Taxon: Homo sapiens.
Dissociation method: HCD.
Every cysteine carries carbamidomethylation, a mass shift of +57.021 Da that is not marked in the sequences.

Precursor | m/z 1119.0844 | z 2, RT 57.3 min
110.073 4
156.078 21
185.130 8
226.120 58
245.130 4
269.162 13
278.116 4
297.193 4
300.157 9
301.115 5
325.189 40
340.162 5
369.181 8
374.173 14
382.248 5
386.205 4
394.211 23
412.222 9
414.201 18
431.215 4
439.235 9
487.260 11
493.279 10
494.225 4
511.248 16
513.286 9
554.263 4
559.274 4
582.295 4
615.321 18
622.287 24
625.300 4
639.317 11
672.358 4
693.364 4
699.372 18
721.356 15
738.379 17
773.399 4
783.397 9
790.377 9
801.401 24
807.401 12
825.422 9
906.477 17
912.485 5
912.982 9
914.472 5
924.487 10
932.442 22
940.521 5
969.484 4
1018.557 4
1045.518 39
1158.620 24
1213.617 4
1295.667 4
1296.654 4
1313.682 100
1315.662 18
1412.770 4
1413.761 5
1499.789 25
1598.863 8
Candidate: LADNPQVSVPFELQWMLIH
Conf.: confident
Mods: none | Molecular formula: C104H157N25O28S | Mass error: +8.6 ppm | Share of listed intensity explained: 74% | Bond coverage: 14 of 18 | Protein's organism: Homo sapiens | Measured neutral mass: 2236.154 Da
Annotation:
y10: 1313.682
int. PQ: 226.120
int. PQV: 325.189
y12: 1499.789
b6-NH3: 622.287
int. PFELQW: 801.401
y1: 156.078
y5: 699.372
b4: 414.201
int. PFELQ: 615.321
b7: 738.379
b9-H2O: 906.477
b5: 511.248
b7-NH3: 721.356
int. PFE: 374.173
y2: 269.162
b8-H2O: 807.401
int. PFEL: 487.260
b6: 639.317
b9: 924.487
int. PQVS: 412.222
b8: 825.422
y15++ iso1: 912.982
int. NPQV: 439.235
b3: 300.157
y4: 513.286
y13: 1598.863
b2: 185.130
int. ADN: 301.115
y7: 940.521
y3: 382.248
y11 iso1: 1413.761
y15++: 912.485
int. NPQ: 340.162
imm. H: 110.073
y10-H2O: 1295.667
b5-NH3: 494.225
y10-NH3: 1296.654
int. LQWM: 559.274
y11: 1412.770
a4: 386.205
int. PF: 245.130
int. WML: 431.215